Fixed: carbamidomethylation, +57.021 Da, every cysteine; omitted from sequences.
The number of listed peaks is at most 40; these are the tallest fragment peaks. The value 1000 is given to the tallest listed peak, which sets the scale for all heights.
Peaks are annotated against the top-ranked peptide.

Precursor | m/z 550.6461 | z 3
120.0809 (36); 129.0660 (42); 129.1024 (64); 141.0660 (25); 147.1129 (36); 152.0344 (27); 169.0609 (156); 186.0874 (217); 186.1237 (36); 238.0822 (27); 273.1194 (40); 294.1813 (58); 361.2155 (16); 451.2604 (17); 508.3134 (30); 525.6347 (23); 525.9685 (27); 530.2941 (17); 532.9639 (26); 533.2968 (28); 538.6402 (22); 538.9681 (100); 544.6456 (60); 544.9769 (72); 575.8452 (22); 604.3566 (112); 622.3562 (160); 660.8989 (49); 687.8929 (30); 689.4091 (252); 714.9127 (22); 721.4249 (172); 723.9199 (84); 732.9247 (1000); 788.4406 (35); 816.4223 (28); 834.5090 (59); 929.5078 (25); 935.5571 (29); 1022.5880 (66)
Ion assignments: 147.1129 [y1 +K] | 294.1813 [y2 +F] | 508.3134 [y4 +TL] | 622.3562 [y5 +N] | 721.4249 [y6 +V] | 361.2155 [y6++] | 834.5090 [y7 +L] | 935.5571 [y8 +T] | 1022.5880 [y9 +S] | 575.8452 [y10++ +K] | 604.3566 [y11++ +G] | 660.8989 [y12++ +L] | 689.4091 [y13++ +G] | 732.9247 [y14++ +S] | 186.0874 [b2 +GQ] | 273.1194 [b3 +S] | 816.4223 [b9] | 929.5078 [b10 +L] | 129.1024 [y1-H2O] | 723.9199 [y14-H2O++] | 788.4406 [y15-NH3++] | 169.0609 [b2-NH3] | 544.6456 [precursor-H2O+++] | 186.1237 [GK internal] | 120.0809 [imm. F] | 544.9769 [precursor-H2O+++ 13C]
Interpretation: GQSGLGKSTLVNTLFK, 99%
Mass error: +1.0 ppm; Intensity explained: 87%; Residues the ladder does not order: G1-Q2, T13-L14

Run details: Sample conditions: run type: standard. The data were collected using HCD fragmentation. Origin: chemical peptide synthesis.